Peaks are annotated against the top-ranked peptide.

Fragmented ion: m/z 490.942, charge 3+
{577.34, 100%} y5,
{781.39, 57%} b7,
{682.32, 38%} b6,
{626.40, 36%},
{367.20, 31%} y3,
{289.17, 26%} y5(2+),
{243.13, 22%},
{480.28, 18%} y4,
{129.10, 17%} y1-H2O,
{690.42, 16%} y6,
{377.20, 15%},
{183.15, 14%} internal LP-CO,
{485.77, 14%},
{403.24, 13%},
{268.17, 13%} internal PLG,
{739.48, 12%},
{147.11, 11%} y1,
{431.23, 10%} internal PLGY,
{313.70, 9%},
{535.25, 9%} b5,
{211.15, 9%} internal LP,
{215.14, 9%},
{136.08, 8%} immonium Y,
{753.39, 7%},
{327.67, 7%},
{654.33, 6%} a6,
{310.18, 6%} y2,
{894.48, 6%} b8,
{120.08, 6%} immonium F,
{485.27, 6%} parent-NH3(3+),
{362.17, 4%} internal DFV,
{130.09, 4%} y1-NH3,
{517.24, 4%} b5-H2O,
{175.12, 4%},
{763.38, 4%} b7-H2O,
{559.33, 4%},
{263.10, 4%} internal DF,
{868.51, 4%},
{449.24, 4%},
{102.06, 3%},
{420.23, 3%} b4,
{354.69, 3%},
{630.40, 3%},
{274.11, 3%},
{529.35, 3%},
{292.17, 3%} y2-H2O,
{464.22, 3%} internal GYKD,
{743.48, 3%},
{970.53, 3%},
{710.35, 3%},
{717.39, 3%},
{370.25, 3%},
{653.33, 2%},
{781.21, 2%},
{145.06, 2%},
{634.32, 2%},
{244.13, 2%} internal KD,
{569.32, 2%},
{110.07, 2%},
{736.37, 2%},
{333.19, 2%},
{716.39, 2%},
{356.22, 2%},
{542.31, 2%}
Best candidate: AGYKDFVLPLGYK
Estimated confidence: confident
Lower-ranked matches: none in contention
Modified residues: none
Formula: C72H107N15O18
Matched intensity: 67%
Bonds covered: 9 of 12
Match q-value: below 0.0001
Protein match: Glucose-1-phosphate cytidylyl-transferase (DVU_0072, Q72FZ1)
Protein positions: 44-56
Protein's organism: Nitratidesulfovibrio vulgaris
Observed mass: 1469.804 Da

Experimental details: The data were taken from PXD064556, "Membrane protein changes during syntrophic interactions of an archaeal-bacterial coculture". The study covers Nitratidesulfovibrio vulgaris str. Hildenborough and Methanococcus maripaludis S2. Conditions of this sample: material: whole cells; medium: CCMA medium, anaerobic, 37 °C; time: stationary phase. Proteins were proteolysed with trypsin. These are HCD spectra acquired on Orbitrap Exploris 480.